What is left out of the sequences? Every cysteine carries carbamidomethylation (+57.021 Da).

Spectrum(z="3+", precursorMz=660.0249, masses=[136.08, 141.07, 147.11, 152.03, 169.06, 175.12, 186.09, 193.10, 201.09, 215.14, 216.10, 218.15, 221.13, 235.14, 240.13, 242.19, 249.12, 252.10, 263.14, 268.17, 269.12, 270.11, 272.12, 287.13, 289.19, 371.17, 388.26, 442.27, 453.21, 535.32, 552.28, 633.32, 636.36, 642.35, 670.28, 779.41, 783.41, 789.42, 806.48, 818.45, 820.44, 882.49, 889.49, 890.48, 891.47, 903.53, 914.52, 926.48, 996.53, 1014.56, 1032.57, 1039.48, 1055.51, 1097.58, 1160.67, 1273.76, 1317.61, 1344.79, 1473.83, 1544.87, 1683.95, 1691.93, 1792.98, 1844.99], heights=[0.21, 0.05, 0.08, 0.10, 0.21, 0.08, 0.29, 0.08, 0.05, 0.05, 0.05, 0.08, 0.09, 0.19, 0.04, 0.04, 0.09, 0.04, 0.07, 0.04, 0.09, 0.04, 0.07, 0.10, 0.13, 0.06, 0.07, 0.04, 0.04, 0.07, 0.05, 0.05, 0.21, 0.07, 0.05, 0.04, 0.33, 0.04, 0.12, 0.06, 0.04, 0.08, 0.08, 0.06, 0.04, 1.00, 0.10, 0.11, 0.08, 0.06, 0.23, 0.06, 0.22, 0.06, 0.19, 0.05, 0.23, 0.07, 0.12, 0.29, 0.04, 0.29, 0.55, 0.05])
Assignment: GQTFAEALKEPGLTFVAAK (0.99)
PTMs: none; Molecular formula: C91H144N22O27; Calculated mass: 1977.0571 Da; Explained intensity: 59%; Cleavages seen: 15 of 18; From protein: Peptidase A1 domain-containing protein (NEMVEDRAFT_v1g81470, A7RH56); Protein's organism: Nematostella vectensis; Measured neutral mass: 1977.053 Da; Order not fixed by the main ion series: G1-Q2, G12-T14
Interpreted peaks:
| m/z | ion |
|---|---|
| 903.53 | y9 |
| 1792.98 | y17 |
| 1544.87 | y15 |
| 1691.93 | y16 |
| 186.09 | b2 |
| 1032.57 | y10 |
| 169.06 | b2-NH3 |
| 1160.67 | y11 |
| 289.19 | y3 |
| 1473.83 | y14 |
| 806.48 | y8 |
| 287.13 | b3 |
| 249.12 | TF internal |
| 221.13 | TF-CO internal |
| 269.12 | b3-H2O |
| 218.15 | y2 |
| 147.11 | y1 |
| 1344.79 | y13 |
| 535.32 | y5 |
| 272.12 | AEA internal |
| 388.26 | y4 |
| 1014.56 | y10-H2O |
| 201.09 | AE internal |
| 1273.76 | y12 |
| 215.14 | LT internal |
| 442.27 | EALK internal |
| 270.11 | b3-NH3 |
| 268.17 | y5++ |
| 242.19 | LK internal |

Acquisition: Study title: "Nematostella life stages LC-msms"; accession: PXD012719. Material from Nematostella vectensis was analysed. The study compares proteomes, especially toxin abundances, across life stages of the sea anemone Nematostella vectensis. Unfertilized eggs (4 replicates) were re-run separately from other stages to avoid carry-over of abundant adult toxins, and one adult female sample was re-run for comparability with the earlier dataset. The protease here was trypsin. For these measurements the instrument was Q Exactive. Fragment peaks have been charge-reduced to 1+ wherever their charge could be determined.